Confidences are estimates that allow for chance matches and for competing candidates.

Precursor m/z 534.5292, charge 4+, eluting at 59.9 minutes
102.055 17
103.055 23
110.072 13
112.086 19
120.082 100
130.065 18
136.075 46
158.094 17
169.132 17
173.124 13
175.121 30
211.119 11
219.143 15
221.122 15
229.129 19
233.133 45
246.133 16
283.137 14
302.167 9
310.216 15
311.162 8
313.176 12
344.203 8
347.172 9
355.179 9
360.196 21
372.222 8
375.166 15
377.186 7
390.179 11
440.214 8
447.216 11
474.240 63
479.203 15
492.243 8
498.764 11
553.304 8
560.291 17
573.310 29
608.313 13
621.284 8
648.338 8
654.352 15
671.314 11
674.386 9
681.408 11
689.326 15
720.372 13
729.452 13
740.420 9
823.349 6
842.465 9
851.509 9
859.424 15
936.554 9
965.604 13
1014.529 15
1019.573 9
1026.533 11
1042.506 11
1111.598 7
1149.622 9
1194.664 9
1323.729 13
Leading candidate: M(ox)LISQRPTITEEFVNNAR
Posterior probability: 0.90
Modified residues: oxidation on M1
Chemical formula: C91H151N27O30S
Explained intensity: 39%
Backbone bonds with an ion: 6 of 17
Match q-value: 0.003
Protein match: DNA-directed RNA polymerase subunit alpha (rpoA, Q8NSV2)
Taxon: Corynebacterium glutamicum
Residues whose order the peaks leave open: M1-P7, T8-E12, N16-A17
Explained peaks: y1 175.121 | y3 360.196 | y4 474.240 | y5 573.310 | y6 720.372 | b7 842.465 | y1-17 158.094 | y2-17 229.129 | b6-64 681.408 | a2 233.133 | immonium E 102.055 | immonium R-17 112.086 | immonium F 120.082

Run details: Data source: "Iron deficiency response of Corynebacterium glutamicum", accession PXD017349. Taxonomy: Corynebacterium glutamicum ATCC 13032. Conditions of this sample: strain: ATCC 13032; genotype: wild type; material: cells; medium: glucose minimal medium; time: late exponential phase; treatment: regular iron; dose: 36 µM iron. The protein sample was treated with trypsin for digestion. Instrument of acquisition: TripleTOF 6600.